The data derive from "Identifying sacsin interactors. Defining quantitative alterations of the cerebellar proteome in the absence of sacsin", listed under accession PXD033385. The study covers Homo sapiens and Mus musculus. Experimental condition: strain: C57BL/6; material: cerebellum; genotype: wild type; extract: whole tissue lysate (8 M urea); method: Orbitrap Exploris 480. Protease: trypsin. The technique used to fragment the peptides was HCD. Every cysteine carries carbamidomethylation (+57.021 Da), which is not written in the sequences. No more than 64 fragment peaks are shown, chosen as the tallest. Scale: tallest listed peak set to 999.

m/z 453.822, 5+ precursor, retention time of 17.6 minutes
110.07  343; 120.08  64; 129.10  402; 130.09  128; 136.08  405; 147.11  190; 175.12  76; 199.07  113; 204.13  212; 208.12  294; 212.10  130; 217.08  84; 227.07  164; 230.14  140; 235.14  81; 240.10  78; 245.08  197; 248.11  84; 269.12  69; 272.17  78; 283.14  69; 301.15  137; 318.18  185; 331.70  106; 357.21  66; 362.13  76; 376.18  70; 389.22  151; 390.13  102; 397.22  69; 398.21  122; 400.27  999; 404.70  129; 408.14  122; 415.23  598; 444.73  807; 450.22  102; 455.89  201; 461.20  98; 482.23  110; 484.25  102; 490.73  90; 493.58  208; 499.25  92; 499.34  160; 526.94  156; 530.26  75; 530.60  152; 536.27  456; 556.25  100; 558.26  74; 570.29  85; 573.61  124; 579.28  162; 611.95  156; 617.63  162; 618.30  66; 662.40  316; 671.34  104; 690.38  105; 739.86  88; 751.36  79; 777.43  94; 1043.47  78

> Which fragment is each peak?
y1+ (147.11), y2+ (204.13), y3+ (318.18), y4+ (415.23), y4++ (208.12), y5+ (530.26), b3+ (301.15), b5+ (558.26), b6+ (671.34), b7++ (404.70), b9++ (490.73), b12+++ (455.89), b13++ (739.86), b13+++ (493.58), b14+++ (536.27), b15+++ (579.28), b16+++ (617.63), y1-H2O+ (129.10), y1-NH3+ (130.09), y4-H2O+ (397.22), y4-NH3+ (398.21), y10-H2O++ (570.29), b3-H2O+ (283.14), p-H2O^5 (450.22), internal-PNG (269.12), imm. H (110.07)

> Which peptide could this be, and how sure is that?
KGDQELHGDQTRIQEDPNGK, probability 99%